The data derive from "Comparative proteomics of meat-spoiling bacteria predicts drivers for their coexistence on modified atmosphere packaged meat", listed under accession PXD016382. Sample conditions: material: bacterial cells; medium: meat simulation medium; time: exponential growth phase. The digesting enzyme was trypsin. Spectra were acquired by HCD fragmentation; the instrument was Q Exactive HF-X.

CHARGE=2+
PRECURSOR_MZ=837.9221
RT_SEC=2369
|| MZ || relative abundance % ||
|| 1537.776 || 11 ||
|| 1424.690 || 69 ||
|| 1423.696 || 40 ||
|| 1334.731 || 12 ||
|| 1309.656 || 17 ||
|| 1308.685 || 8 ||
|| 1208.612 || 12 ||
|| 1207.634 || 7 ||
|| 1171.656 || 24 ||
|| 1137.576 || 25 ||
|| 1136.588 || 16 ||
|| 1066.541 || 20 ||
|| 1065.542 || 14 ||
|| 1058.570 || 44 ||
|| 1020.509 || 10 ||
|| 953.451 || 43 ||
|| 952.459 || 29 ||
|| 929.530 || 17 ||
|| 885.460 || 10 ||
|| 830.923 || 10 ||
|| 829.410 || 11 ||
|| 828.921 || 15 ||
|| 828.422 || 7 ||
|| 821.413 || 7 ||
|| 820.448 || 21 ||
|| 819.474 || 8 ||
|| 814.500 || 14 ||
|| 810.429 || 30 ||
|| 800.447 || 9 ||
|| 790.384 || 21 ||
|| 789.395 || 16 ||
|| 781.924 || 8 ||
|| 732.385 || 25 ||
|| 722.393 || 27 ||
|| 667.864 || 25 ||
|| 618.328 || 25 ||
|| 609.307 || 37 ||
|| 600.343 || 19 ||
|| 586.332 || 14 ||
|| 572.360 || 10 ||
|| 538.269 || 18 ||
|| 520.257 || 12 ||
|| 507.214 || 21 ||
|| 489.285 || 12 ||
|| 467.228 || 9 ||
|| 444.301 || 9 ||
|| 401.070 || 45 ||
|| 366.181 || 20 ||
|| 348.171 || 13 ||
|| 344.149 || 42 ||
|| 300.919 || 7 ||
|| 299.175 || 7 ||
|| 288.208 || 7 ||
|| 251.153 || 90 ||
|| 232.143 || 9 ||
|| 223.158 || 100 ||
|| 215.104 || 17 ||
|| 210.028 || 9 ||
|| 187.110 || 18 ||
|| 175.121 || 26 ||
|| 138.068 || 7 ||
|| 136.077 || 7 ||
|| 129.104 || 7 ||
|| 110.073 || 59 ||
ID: HIDTAAIYGN[Deamidated]EASVGR (prob. 95%)
Mods: deamidation on N10
Elemental formula: C71H111N21O26
Calculated monoisotopic mass: 1673.8009 Da
Precursor mass error: +17.1 ppm
Bonds covered: 12 of 15
Precursor neutral mass: 1673.830 Da
Residues whose order the peaks leave open: G9-N10, A12-V14
Marked peaks: imm. H = 110.073; imm. Y = 136.077; y(1) = 175.121; internal SV = 187.110; a(2) = 223.158; y(2) = 232.143; b(2) = 251.153; b(3)-18 = 348.171; b(3) = 366.181; b(4) = 467.228; y(5) = 489.285; b(5)-18 = 520.257; b(5) = 538.269; b(6) = 609.307; y(6) = 618.328; b(7) = 722.393; y(8) = 790.384; p-18^2+ = 828.921; p-17^2+ = 829.410; b(8) = 885.460; y(9) = 953.451; y(10) = 1066.541; y(11) = 1137.576; y(12) = 1208.612; y(13) = 1309.656; y(14) = 1424.690; y(15) = 1537.776